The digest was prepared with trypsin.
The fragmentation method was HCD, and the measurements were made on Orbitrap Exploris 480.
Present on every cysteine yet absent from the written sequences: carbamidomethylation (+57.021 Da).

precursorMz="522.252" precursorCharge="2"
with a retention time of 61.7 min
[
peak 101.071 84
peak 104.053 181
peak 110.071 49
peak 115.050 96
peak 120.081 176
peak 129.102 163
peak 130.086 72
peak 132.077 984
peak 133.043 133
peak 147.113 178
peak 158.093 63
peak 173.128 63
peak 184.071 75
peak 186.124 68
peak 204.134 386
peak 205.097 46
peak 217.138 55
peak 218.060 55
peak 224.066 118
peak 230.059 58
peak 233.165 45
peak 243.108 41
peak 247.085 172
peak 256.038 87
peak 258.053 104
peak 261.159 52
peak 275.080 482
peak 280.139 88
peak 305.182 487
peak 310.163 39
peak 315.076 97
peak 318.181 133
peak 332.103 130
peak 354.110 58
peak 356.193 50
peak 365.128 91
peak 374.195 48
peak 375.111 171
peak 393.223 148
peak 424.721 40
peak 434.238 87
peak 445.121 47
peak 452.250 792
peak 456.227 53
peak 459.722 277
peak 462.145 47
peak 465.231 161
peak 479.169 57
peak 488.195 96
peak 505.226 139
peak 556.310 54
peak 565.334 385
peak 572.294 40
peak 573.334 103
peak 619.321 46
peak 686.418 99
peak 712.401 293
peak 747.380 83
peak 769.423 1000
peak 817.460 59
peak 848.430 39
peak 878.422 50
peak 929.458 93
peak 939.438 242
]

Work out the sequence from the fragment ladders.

From precursor m/z 522.252 and charge 2+, the neutral mass comes to 1042.489 Da.

We read the y series from the C-terminus, starting from water plus a proton (19.018):
y1 147.113: +128.095 = K
y2 204.134: +57.021 = G
y3 305.182: +101.048 = T
y4 452.250: +147.068 = F
y5 565.334: +113.084 = L/I
y6 712.401: +147.067 = F
y7 769.423: +57.022 = G
y8 929.458: +160.035 = C(+57.02)
The whole peptide (MH+) lies 114.04 above the last y ion, matching N

b ladder (N-terminus first), start = proton (1.007):
b2 275.080: +274.073 = possibly C(+57.02) + N (order not shown)
b3 332.103: +57.023 = G
b4 479.169: +147.066 = F

Assigned peptide NCGFIFTGK, theoretical mass 1042.491 Da. These steps cannot tell L from I.

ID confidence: secure
Fragment matches:
120.08 → imm F
129.10 → y1-H2O
130.09 → y1-NH3
133.04 → imm C(cam)
147.11 → y1
186.12 → y2-H2O
204.13 → y2
205.10 → int(GF)
218.06 → int(CG)
233.17 → int(FI-CO)
247.09 → a2
258.05 → b2-NH3
261.16 → int(FI)
275.08 → b2
305.18 → y3
315.08 → b3-NH3
318.18 → int(GFI)
332.10 → b3
365.13 → int(CGF)
434.24 → y4-H2O
452.25 → y4
456.23 → y8-H2O^2
462.15 → b4-NH3
465.23 → y8^2
479.17 → b4
565.33 → y5
712.40 → y6
769.42 → y7
929.46 → y8
Apparently also in the isolation window: AAHLPEQMIQNIAK [z=3] - b3 280.14, b4 393.22, y5 573.33, b6 619.32, y6 686.42, b7 747.38, y7 817.46, b8 878.42